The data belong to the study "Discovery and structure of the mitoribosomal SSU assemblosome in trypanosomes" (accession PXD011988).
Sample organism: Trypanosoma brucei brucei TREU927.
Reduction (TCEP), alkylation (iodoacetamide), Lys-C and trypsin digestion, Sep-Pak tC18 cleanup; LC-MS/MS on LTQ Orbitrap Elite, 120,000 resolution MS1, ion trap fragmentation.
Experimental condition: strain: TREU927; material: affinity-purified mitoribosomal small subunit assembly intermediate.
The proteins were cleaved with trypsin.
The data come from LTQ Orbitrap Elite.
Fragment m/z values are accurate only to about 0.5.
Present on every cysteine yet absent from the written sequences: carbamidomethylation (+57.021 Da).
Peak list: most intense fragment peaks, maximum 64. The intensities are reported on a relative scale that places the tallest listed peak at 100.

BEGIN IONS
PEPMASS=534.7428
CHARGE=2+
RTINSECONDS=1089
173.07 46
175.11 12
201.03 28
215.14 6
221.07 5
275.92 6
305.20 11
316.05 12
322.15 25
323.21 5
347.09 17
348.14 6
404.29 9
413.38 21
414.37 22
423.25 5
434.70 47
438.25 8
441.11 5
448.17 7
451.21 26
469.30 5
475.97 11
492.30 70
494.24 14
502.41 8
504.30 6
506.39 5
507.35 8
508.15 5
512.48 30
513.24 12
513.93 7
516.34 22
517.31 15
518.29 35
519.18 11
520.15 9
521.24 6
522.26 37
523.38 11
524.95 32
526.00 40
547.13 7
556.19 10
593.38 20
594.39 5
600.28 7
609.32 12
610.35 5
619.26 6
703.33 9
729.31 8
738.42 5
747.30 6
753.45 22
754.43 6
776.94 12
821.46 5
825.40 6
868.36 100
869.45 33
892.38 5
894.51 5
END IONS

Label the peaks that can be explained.
- a2, 173.07
- y1, 175.11
- b2, 201.03
- y2-17, 305.20
- b3, 316.05
- y2, 322.15
- y7(2+), 434.70
- a4, 448.17
- y3, 451.21
- y4-18, 504.30
- y4, 522.26
- y4+i, 523.38
- precursor-18(2+), 526.00
- b5, 547.13
- y5, 593.38
- y5+i, 594.39
- b6-18, 600.28
- b7-18, 729.31
- b7, 747.30
- y6, 753.45
- y6+i, 754.43
- y7, 868.36
- y7+i, 869.45

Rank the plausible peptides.
SIDCAAEFR 99%